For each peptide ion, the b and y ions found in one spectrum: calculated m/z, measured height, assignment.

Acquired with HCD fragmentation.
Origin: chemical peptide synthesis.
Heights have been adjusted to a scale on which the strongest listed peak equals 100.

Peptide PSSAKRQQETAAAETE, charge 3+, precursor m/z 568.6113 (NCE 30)
148.06; 66 = y(1) | 185.09; 9 = b(2) | 249.11; 73 = y(2) | 272.12; 3 = b(3) | 343.16; 2 = b(4) | 378.15; 1 = y(3) | 506.76; 3 = b(9)++ | 557.29; 10 = b(10)++
592.80; 20 = b(11)++ | 628.32; 54 = b(12)++ | 663.84; 80 = b(13)++ | 728.36; 100 = b(14)++ | 778.89; 21 = b(15)++ | 1012.52; 2 = b(9) | 1113.56; 1 = b(10) | 1184.60; 1 = b(11)

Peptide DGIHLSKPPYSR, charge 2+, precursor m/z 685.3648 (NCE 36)
175.12; 9 = y(1) | 423.20; 49 = b(4) | 522.27; 10 = y(4) | 536.28; 12 = b(5) | 542.80; 28 = y(9)++ | 619.32; 86 = y(5) | 623.31; 7 = b(6) | 627.85; 8 = y(11)++
747.41; 19 = y(6) | 751.41; 4 = b(7) | 834.45; 100 = y(7) | 947.53; 59 = y(8) | 1084.59; 12 = y(9)

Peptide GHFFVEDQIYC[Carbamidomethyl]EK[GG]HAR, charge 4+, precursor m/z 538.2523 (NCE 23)
195.09; 4 = b(2) | 246.16; 1 = y(2) | 342.16; 4 = b(3) | 359.17; 3 = b(6)++ | 359.83; 4 = y(7)+++ | 377.70; 1 = y(5)++ | 383.21; 2 = y(3) | 397.53; 4 = y(8)+++
416.68; 6 = b(7)++ | 440.22; 3 = y(9)+++ | 457.72; 11 = y(6)++ | 478.56; 7 = y(10)+++ | 480.71; 7 = b(8)++ | 489.22; 15 = b(4) | 521.57; 1 = y(11)+++ | 537.26; 3 = b(9)++
539.25; 100 = y(7)++ | 588.29; 26 = b(5) | 595.79; 53 = y(8)++ | 625.35; 1 = y(4) | 652.64; 2 = y(14)+++ | 659.82; 13 = y(9)++ | 717.34; 38 = b(6) | 754.40; 2 = y(5)
781.85; 8 = y(11)++ | 831.39; 2 = y(12)++ | 832.36; 7 = b(7) | 914.43; 1 = y(6) | 960.42; 14 = b(8) | 1073.51; 1 = b(9) | 1077.49; 1 = y(7)

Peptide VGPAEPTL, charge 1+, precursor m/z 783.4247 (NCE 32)
233.15; 27 = y(2) | 254.15; 10 = b(3) | 325.19; 12 = b(4) | 330.20; 100 = y(3) | 454.23; 43 = b(5) | 459.24; 6 = y(4) | 627.33; 25 = y(6) | 652.33; 6 = b(7)

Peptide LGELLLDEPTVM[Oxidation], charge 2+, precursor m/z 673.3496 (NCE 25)
166.05; 100 = y(1) | 171.11; 4 = b(2) | 265.12; 27 = y(2) | 300.16; 22 = b(3) | 366.17; 3 = y(3) | 413.24; 25 = b(4) | 463.22; 60 = y(4) | 526.32; 27 = b(5)
592.26; 9 = y(5) | 639.41; 15 = b(6) | 707.29; 6 = y(6) | 754.43; 10 = b(7) | 820.38; 12 = y(7) | 883.48; 14 = b(8) | 933.46; 5 = y(8) | 1081.58; 7 = b(10)
1180.65; 8 = b(11)

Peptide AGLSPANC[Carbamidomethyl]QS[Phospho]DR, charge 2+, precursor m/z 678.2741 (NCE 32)
129.07; 12 = b(2) | 175.12; 28 = y(1) | 242.15; 39 = b(3) | 290.15; 15 = y(2) | 329.18; 41 = b(4) | 457.14; 6 = y(3) | 514.19; 53 = y(8)++ | 557.70; 24 = y(9)++
859.28; 21 = y(6) | 1027.37; 100 = y(8) | 1114.40; 17 = y(9)

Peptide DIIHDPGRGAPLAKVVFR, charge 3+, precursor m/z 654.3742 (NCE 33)
175.12; 14 = y(1) | 229.12; 33 = b(2) | 322.19; 1 = y(2) | 324.71; 2 = y(5)++ | 342.20; 3 = b(3) | 346.17; 1 = b(6)++ | 421.26; 5 = y(3) | 465.30; 6 = y(8)++
479.26; 9 = b(4) | 516.76; 6 = b(10)++ | 520.32; 9 = y(4) | 565.29; 2 = b(11)++ | 594.29; 21 = b(5) | 621.83; 2 = b(12)++ | 648.42; 5 = y(5) | 657.35; 2 = b(13)++
684.42; 100 = y(13)++ | 719.46; 7 = y(6) | 741.93; 12 = y(14)++ | 810.46; 13 = y(15)++ | 832.54; 2 = y(7) | 867.00; 3 = y(16)++ | 929.59; 4 = y(8) | 1032.52; 2 = b(10)
1057.65; 2 = y(10)

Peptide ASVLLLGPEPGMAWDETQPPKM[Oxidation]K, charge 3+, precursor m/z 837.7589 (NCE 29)
147.11; 3 = y(1) | 159.08; 2 = b(2) | 258.14; 19 = b(3) | 294.15; 7 = y(2) | 371.23; 38 = b(4) | 422.24; 2 = y(3) | 484.31; 27 = b(5) | 519.30; 7 = y(4)
597.40; 5 = b(6) | 616.35; 73 = y(5) | 654.42; 4 = b(7) | 673.82; 1 = y(11)++ | 739.34; 1 = y(12)++ | 744.41; 2 = y(6) | 767.86; 2 = y(13)++ | 816.38; 100 = y(14)++
845.45; 4 = y(7) | 880.90; 3 = y(15)++ | 929.43; 38 = y(16)++ | 957.94; 73 = y(17)++ | 974.50; 7 = y(8) | 1014.48; 37 = y(18)++ | 1071.02; 12 = y(19)++ | 1089.52; 8 = y(9)
1127.57; 3 = y(20)++ | 1275.60; 11 = y(10) | 1346.64; 8 = y(11) | 1477.68; 2 = y(12) | 1534.70; 2 = y(13) | 1631.76; 10 = y(14)

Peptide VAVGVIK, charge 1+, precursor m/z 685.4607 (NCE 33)
147.11; 14 = y(1) | 171.11; 13 = b(2) | 260.20; 37 = y(2) | 270.18; 12 = b(3) | 327.20; 100 = b(4) | 359.27; 8 = y(3) | 416.29; 32 = y(4) | 426.27; 40 = b(5)
515.36; 27 = y(5) | 539.36; 6 = b(6) | 586.39; 9 = y(6)

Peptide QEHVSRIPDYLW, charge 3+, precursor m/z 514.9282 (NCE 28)
205.10; 79 = y(1) | 258.11; 2 = b(2) | 318.18; 7 = y(2) | 395.17; 5 = b(3) | 425.73; 4 = b(7)++ | 474.26; 1 = b(8)++ | 494.24; 3 = b(4) | 531.77; 43 = b(9)++
613.30; 100 = b(10)++ | 669.84; 45 = b(11)++ | 737.37; 2 = b(6) | 850.45; 7 = b(7) | 1062.53; 6 = b(9) | 1225.60; 14 = b(10)

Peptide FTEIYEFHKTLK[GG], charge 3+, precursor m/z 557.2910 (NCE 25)
249.12; 23 = b(2) | 261.16; 12 = y(1) | 370.72; 3 = y(5)++ | 378.17; 6 = b(3) | 444.26; 5 = y(6)++ | 491.25; 3 = b(4) | 508.78; 4 = y(7)++ | 590.31; 19 = y(8)++
603.38; 5 = y(4) | 646.85; 26 = y(9)++ | 705.36; 6 = b(11)++ | 711.37; 100 = y(10)++ | 740.44; 5 = y(5) | 761.90; 62 = y(11)++ | 1016.55; 3 = y(7) | 1179.62; 3 = y(8)

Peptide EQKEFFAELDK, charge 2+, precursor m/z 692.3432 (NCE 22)
147.11; 27 = y(1) | 258.11; 47 = b(2) | 262.14; 32 = y(2) | 375.22; 32 = y(3) | 504.27; 10 = y(4) | 515.25; 24 = b(4) | 563.79; 94 = y(9)++ | 575.30; 24 = y(5)
627.82; 96 = y(10)++ | 662.31; 6 = b(5) | 722.37; 41 = y(6) | 869.44; 76 = y(7) | 998.48; 100 = y(8) | 1009.46; 8 = b(8) | 1122.55; 7 = b(9) | 1126.58; 84 = y(9)
1237.57; 30 = b(10)

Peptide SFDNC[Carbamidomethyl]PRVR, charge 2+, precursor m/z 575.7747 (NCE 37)
175.12; 34 = y(1) | 235.11; 21 = b(2) | 264.17; 9 = y(4)++ | 274.19; 9 = y(2) | 344.19; 10 = y(5)++ | 350.13; 12 = b(3) | 401.21; 100 = y(6)++ | 458.72; 12 = y(7)++
464.18; 6 = b(4) | 527.34; 11 = y(4) | 532.26; 7 = y(8)++ | 624.21; 4 = b(5) | 687.37; 3 = y(5) | 801.41; 4 = y(6) | 877.36; 7 = b(7) | 916.44; 5 = y(7)
976.43; 2 = b(8)

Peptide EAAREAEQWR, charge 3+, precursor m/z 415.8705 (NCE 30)
175.12; 64 = y(1) | 201.09; 7 = b(2) | 214.62; 1 = b(4)++ | 245.13; 2 = y(3)++ | 272.12; 2 = b(3) | 361.20; 74 = y(2) | 428.23; 3 = b(4) | 487.74; 12 = y(7)++
489.26; 100 = y(3) | 523.26; 58 = y(8)++ | 557.27; 5 = b(5) | 558.78; 32 = y(9)++ | 618.30; 53 = y(4) | 628.30; 3 = b(6) | 689.34; 24 = y(5) | 757.35; 3 = b(7)
818.38; 4 = y(6)